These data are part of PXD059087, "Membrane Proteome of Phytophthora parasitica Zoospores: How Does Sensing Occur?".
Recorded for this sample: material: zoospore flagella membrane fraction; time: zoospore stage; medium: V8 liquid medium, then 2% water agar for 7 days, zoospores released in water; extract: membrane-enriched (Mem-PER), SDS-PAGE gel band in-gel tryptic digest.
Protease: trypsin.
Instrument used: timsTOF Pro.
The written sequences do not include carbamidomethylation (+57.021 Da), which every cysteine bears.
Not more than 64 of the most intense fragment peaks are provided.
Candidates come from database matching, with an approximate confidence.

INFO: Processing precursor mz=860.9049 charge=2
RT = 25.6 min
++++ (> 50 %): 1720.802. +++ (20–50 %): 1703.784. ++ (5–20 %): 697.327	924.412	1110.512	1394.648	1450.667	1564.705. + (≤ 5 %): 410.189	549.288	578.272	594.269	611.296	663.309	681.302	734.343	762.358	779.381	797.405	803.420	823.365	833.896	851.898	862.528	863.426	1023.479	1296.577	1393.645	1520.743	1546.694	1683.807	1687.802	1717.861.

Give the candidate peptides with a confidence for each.
GVNGPWSVTCNSSDLK - almost certain, 99%

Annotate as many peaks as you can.
m/z 549.288: y5
m/z 823.365: y7
m/z 924.412: y8
m/z 1023.479: y9
m/z 1110.512: y10
m/z 1393.645: y12
m/z 697.327: y12++
m/z 1450.667: y13
m/z 1564.705: y14
m/z 611.296: b6
m/z 1546.694: y14-H2O
m/z 594.269: b6-NH3
m/z 681.302: b7-NH3
m/z 779.381: b8-H2O
m/z 851.898: p-H2O++
m/z 1720.802: p

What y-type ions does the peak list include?
y5, y7, y8, y9, y10, y12, y13 and y14.

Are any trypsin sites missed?
No, none.

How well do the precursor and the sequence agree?
Expected m/z 860.9016; deviation +3.8 ppm.